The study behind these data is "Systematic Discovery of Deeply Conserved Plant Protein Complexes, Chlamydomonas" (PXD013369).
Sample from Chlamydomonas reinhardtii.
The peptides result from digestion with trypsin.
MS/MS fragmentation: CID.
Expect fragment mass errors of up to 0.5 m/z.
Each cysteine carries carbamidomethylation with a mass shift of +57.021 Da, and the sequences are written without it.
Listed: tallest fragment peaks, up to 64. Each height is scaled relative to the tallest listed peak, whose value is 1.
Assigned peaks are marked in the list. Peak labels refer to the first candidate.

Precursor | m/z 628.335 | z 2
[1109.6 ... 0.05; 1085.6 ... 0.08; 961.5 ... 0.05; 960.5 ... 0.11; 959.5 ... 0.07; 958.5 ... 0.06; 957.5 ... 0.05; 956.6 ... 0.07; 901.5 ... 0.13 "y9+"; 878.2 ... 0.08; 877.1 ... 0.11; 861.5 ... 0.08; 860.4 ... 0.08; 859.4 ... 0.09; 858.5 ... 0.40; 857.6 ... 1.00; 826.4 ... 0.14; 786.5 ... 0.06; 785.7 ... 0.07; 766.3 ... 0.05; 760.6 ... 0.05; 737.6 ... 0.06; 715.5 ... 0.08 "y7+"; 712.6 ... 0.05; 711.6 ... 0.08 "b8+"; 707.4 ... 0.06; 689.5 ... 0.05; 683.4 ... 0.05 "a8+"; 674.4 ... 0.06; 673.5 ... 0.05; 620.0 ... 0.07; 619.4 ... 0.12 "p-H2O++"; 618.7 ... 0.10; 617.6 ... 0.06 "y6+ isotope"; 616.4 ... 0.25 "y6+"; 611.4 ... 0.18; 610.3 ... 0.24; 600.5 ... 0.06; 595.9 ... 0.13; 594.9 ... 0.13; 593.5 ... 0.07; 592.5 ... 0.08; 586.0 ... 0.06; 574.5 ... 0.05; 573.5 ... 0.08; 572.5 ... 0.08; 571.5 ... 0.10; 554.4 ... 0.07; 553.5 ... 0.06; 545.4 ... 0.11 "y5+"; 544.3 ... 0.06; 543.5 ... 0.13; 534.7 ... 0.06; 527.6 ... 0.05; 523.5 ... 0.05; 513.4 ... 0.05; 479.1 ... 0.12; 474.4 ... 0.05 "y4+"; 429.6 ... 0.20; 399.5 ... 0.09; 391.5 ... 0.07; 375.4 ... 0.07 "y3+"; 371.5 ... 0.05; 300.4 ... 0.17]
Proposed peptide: GPTVDAVAAVAER 90%
Modified residues: none; Chemical formula: C53H90N16O19; Share of listed intensity explained: 15%; Residues whose order the peaks leave open: G1-V4, D5-A6, A11-R13